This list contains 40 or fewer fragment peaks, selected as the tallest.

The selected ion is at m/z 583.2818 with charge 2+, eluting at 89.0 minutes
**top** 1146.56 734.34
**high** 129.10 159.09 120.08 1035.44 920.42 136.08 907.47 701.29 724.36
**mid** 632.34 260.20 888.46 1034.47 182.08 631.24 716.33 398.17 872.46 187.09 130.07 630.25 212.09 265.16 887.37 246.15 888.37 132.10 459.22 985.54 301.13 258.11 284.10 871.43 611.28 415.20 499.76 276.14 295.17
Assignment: KEM(ox)ESIWNL
Confidence: 0.99
Mods: oxidation on M3; Monoisotopic mass: 1164.5485 Da; Intensity explained: 29%; Bond coverage: 4 of 8; Protein match: FMR1-interacting protein NUFIP2 (NUFIP2, Q7Z417); Position in protein: 667-675; Species: Homo sapiens; Precursor neutral mass: 1164.549 Da; Order not shown by the fragments: K1-E4, S5-I6
Fragment ions:
- 132.10: y(1)
- 246.15: y(2)
- 632.34: y(5)
- 734.34: b(6)
- 920.42: b(7)
- 1034.47: b(8)
- 415.20: y(3)-NH3
- 716.33: b(6)-H2O
- 159.09: imm W

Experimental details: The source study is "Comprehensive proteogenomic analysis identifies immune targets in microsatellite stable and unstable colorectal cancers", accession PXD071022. The sample comes from Homo sapiens. Sample conditions: material: primary tumor tissue (colon); clinical group: colorectal adenocarcinoma; extract: HLA class I peptides (W6/32 immunoprecipitation). No protease was used to prepare these peptides. Note that the instrument was Orbitrap Ascend.